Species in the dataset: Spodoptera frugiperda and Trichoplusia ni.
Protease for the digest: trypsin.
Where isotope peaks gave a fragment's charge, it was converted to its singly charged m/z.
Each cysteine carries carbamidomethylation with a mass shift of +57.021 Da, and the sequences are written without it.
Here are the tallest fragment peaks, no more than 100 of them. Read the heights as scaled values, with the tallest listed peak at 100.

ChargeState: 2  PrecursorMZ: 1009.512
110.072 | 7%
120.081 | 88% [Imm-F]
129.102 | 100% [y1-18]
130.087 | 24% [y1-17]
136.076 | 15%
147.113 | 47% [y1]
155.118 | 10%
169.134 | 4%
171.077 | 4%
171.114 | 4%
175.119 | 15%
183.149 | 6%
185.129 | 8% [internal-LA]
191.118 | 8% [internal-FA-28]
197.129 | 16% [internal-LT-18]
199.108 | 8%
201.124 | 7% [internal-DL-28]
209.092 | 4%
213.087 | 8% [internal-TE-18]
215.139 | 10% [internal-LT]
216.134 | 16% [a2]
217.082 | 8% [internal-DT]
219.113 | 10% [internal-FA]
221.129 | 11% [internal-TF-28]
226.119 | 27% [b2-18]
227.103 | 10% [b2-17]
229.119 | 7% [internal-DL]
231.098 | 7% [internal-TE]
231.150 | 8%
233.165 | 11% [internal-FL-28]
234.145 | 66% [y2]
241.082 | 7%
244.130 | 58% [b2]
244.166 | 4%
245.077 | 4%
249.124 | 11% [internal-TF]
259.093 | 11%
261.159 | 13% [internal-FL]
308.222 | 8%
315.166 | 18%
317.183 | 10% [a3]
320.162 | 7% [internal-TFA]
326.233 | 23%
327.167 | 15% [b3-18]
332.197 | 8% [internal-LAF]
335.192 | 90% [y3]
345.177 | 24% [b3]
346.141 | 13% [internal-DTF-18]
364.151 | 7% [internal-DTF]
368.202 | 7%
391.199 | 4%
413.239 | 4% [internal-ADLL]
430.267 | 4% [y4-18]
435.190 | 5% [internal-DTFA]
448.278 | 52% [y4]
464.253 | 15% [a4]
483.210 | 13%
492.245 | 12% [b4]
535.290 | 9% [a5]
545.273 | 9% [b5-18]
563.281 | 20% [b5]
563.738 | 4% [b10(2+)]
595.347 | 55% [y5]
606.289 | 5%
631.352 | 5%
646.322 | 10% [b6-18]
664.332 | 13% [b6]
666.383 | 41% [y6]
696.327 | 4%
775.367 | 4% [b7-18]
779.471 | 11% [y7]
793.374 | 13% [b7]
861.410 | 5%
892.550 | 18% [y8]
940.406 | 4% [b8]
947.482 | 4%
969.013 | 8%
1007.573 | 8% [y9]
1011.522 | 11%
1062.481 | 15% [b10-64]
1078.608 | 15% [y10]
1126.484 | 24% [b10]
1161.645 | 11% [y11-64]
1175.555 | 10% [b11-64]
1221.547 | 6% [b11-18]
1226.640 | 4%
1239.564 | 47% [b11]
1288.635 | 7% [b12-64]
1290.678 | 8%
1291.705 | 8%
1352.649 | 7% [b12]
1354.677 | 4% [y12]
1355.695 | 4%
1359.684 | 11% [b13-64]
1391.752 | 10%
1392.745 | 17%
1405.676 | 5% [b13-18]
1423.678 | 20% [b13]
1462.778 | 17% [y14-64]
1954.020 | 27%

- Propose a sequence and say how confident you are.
  KDTFATEM[Oxidation]ADLLAFLTSK (0.99)

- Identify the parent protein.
  SFRICE_010562 (SFRICE_010562, A0A2H1WK97, Spodoptera frugiperda), residues 95 to 112 (not unique: other genes encoding it, 1).

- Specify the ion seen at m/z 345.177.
  The peak at m/z 345.177 is assigned to b3, which represents the first 3 residues (KDT), charge 1+.